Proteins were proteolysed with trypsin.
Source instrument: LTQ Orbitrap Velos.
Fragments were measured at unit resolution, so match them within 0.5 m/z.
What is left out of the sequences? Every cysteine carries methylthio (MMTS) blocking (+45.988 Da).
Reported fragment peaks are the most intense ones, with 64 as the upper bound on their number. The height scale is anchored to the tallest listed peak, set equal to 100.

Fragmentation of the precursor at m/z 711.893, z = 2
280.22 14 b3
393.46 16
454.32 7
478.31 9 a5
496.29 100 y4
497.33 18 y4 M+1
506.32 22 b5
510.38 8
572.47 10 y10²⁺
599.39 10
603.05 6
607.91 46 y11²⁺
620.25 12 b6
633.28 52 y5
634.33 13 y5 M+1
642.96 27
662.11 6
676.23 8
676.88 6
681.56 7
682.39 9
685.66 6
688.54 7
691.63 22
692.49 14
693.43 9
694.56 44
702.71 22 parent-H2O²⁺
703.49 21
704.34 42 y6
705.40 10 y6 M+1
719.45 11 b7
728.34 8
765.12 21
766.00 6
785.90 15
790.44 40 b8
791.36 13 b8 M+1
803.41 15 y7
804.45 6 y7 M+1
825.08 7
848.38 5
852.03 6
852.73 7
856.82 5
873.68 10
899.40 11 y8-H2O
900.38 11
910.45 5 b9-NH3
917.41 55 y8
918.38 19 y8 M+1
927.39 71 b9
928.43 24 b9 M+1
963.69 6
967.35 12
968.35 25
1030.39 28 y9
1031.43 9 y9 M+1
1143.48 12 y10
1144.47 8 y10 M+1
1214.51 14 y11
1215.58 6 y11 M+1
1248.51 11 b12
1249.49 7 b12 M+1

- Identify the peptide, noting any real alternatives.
  AHALINVAHPSHR (almost certain, 99%)